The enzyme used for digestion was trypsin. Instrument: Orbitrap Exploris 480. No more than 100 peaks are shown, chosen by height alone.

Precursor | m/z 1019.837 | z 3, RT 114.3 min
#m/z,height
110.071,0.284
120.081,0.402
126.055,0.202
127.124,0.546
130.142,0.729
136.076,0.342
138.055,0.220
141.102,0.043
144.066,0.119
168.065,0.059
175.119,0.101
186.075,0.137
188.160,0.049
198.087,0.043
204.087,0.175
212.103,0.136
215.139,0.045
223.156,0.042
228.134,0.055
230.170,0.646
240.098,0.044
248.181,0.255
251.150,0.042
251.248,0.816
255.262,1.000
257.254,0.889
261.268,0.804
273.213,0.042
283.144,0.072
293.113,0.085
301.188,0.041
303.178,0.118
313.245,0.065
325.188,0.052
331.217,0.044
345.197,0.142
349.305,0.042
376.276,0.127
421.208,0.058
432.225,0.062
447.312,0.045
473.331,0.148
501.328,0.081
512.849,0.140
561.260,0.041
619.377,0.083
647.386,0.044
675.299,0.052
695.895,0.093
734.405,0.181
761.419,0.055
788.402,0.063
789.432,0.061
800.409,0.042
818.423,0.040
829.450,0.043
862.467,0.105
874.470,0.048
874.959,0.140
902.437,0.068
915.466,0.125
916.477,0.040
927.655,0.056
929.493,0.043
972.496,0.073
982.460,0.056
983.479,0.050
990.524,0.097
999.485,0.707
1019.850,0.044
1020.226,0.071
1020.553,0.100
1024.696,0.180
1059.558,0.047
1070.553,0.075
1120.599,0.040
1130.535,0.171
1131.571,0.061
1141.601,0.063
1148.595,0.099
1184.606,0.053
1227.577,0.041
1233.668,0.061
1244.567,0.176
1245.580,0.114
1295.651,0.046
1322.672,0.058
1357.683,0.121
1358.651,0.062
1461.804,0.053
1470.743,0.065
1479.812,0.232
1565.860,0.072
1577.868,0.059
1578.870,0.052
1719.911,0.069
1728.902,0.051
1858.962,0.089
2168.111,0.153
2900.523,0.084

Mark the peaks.
y1 +R 175.119; y2 +Q 303.178; y3 +E 432.225; y4 +E 561.260; y5 +N 675.299; y6 +L 788.402; y7 +N 902.437; y8 +P 999.485; y9 +M 1130.535; y10 +N 1244.567; y12 +IL 1470.743; b3 +FNK[+229.1629] 619.377; b4 +D 734.405; b5 +Q 862.467; b6 +Q 990.524; b8 +SA 1148.595; b9 +F 1295.651; y8-NH3 982.460; b3-H2O++ 301.188; b6-H2O 972.496; b7-H2O 1059.558; b8-NH3 1131.571; a8 1120.599; int PNL 325.188; imm F 120.081; imm Y 136.076; tag ion 230.170; tag reporter 127.124; tag reporter 130.142; y10 13C 1245.580

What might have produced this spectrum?
FNK[+229.1629]DQQSAFYEILNMPNLNEEQR
Estimated confidence: high, 99%

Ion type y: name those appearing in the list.
y1, y2, y3, y4, y5, y6, y7, y8, y9, y10 and y12.

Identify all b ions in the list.
b3, b4, b5, b6, b8 and b9.